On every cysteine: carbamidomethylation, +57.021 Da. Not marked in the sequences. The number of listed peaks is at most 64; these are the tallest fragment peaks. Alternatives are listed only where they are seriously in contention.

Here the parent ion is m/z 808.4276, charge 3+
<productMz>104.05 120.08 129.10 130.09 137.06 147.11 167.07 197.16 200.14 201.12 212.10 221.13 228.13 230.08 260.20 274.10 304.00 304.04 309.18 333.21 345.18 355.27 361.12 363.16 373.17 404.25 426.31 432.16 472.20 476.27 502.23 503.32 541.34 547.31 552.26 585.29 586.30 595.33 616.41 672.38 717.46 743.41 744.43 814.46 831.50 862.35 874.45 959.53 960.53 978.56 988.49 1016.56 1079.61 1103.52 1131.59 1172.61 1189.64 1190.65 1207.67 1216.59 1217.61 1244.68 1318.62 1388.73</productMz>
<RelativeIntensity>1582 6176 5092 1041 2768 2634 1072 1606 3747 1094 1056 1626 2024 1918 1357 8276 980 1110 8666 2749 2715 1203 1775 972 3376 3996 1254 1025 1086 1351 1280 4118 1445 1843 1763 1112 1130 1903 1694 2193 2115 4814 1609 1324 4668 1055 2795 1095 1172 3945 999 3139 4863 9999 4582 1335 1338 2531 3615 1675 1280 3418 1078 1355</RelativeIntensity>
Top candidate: KILADMAMNDIQTFNTIVASVK, 99%
Modifications: none; Elemental formula: C106H179N27O33S2; Calculated mass: 2422.2600 Da; Matched intensity: 54%; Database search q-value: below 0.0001; Source protein: Large ribosomal subunit protein bL20 (rplT, A0AAI8MNN0); Position in protein: 92-113; Order taken from the database: K1-L3, S20-V21
Ion assignments:
104.05: imm(M)
120.08: imm(F)
129.10: y1-H2O
130.09: y1-NH3
147.11: y1
230.08: internal-ND
333.21: y3
355.27: b3
361.12: internal-MND
363.16: internal-TFN
404.25: y4
426.31: b4
432.16: internal-AMND
503.32: y5
541.34: b5
552.26: b10^2
595.33: y11-H2O^2
616.41: y6
672.38: b6
717.46: y7
743.41: b7
814.46: y8-NH3
831.50: y8
874.45: b8
978.56: y9
988.49: b9
1079.61: y10
1103.52: b10
1190.65: y11-NH3
1207.67: y11

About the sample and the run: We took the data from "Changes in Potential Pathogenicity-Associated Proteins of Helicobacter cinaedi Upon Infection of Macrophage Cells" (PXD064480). Sample organism: Helicobacter cinaedi CCUG 18818 = ATCC BAA-847. Experimental condition: strain: ATCC BAA-847. The proteins had been digested by trypsin. The instrument was Q Exactive HF.